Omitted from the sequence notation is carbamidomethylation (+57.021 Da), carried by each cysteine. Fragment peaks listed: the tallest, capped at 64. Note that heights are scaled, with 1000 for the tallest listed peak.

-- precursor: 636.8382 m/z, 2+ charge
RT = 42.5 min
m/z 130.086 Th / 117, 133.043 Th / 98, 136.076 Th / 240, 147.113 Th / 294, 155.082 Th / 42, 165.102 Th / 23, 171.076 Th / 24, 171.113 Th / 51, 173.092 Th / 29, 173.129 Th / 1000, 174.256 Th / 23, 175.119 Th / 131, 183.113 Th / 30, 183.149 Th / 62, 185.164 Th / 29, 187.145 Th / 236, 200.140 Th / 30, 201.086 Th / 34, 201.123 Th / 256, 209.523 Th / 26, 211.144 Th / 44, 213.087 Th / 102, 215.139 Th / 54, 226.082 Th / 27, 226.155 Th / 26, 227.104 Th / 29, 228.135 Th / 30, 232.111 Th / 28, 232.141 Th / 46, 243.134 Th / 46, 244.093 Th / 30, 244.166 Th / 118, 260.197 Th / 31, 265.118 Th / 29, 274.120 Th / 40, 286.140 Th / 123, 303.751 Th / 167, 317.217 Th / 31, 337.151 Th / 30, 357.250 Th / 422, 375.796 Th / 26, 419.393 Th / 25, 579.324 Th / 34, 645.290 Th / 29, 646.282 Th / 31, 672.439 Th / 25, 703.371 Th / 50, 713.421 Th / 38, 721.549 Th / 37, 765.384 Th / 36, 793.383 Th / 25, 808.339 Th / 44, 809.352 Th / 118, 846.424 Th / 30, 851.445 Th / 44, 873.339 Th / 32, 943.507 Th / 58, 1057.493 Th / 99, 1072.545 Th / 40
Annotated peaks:
- 147.113: y1 +K
- 260.197: y2 +L
- 357.250: y3 +P
- 713.421: y6 +NLE
- 943.507: y8 +TE
- 1072.545: y9 +E
- 201.123: b2 +SL
- 130.086: y1-17
- 183.113: b2-18
- 173.129: a2
- 183.149: int. PL-28
- 200.140: int. NL-28
- 211.144: int. PL
- 215.139: int. LE-28
- 226.082: int. EN-18
- 227.104: int. EP
- 228.135: int. NL
- 243.134: int. LE
- 244.093: int. EN
Best candidate: SLETENLEPLK, 99%
Calculated monoisotopic mass: 1271.6609 Da; Error: +0.7 ppm; Matched intensity: 52%; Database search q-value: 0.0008; Taxon: Equus caballus

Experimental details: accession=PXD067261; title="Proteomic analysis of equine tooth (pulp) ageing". The sample derives from Equus caballus. Recorded for this sample: material: dental pulp of cheek tooth; extract: guanidine hydrochloride extract. Proteins were digested with trypsin. Acquisition was done on Q Exactive HF.